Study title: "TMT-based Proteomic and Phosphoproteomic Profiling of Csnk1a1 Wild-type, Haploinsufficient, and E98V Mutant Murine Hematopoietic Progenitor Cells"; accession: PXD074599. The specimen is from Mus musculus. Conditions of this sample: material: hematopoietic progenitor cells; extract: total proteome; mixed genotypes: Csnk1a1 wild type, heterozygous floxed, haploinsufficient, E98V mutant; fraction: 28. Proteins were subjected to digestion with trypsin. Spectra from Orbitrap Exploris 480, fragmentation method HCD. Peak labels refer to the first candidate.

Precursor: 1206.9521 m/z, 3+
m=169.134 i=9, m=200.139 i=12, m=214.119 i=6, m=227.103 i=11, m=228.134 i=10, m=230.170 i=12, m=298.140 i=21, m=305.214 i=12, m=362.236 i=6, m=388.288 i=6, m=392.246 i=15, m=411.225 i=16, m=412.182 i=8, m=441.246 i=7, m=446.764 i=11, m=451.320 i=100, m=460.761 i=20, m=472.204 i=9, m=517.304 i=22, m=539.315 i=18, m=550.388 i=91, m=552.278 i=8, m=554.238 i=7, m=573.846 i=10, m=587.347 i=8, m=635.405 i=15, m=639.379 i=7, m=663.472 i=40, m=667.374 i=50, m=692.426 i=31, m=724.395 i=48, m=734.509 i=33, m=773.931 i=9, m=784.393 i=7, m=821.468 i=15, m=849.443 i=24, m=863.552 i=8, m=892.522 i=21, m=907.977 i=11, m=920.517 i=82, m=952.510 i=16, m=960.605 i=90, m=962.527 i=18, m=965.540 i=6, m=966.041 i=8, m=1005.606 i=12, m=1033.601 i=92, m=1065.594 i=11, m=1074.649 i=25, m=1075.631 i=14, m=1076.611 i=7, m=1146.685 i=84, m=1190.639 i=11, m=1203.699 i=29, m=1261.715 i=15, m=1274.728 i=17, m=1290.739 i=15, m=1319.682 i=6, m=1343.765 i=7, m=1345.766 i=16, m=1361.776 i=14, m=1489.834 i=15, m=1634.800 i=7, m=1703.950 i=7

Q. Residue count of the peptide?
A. Number of residues: 28.

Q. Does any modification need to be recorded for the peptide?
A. Yes: a TMTpro tag on the N-terminus and a TMTpro tag on K28.

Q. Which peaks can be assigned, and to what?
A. 451.320 is y1 +K[TMTpro], 635.405 is y3 +PS, 692.426 is y4 +G, 821.468 is y5 +E, 952.510 is y6 +M, 1065.594 is y7 +L, 1261.715 is y9 +PV, 907.977 is y14^2+, 362.236 is b1 +[TMTpro]-G, 587.347 is b3 +PQ, 849.443 is b5 +FD, 962.527 is b6 +L, 1190.639 is b8 +ID, 1319.682 is b9 +E, 1634.800 is b12 +SNN, 554.238 is PPMNN internal, 305.214 is tag ion

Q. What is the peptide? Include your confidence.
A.
* [TMTpro]-GPQFDLIDESNNIGPPMNNPVLMEGPSK[TMTpro], 99%

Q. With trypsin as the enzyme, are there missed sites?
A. None.

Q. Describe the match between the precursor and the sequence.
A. Compared with the calculated m/z (1206.9524), the error amounts to -0.3 ppm.